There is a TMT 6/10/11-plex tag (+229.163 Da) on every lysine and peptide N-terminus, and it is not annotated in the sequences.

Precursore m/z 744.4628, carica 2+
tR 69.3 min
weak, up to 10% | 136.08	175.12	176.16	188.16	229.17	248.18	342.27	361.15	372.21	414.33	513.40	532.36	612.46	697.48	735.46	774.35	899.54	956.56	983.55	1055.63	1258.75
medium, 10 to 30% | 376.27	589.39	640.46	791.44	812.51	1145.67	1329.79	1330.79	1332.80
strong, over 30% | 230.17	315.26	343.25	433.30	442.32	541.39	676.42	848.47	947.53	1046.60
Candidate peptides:
#1 IVVVGDSGVGK 99%
PTMs: only the fixed ones
Elemental formula: C61[13C]8H120N14[15N]2O19
Calculated monoisotopic mass: 1486.9125 Da
Backbone bonds with an ion: 10 of 10
Source protein: RE04047p (Q9VXA9, Q9VXA9)
Protein's organism: Drosophila melanogaster
Precursor neutral mass: 1486.911 Da
Stretches of unproven order: none
Identified fragments: y1 (376.27); y2 (433.30); y3 (532.36); y4 (589.39); y5 (676.42); y6 (791.44); y7 (848.47); y8 (947.53); y9 (1046.60); y10 (1145.67); b1 (343.25); b2 (442.32); b3 (541.39); b4 (640.46); b5 (697.48); b6 (812.51); b7 (899.54); b8 (956.56); b9 (1055.63); a1 (315.26); a2 (414.33); a3 (513.40); a4 (612.46); precursor-H2O++ (735.46); tag ion (230.17)

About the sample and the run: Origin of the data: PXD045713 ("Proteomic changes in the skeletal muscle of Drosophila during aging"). The specimen is from Drosophila melanogaster. Recorded for this sample: run type: fraction series; strain: w1118; material: thorax (skeletal muscle), male; mixed conditions: age 1 week and 8 weeks; fraction: 2. Enzyme: trypsin. Note that the data were acquired on Orbitrap Fusion with HCD fragmentation.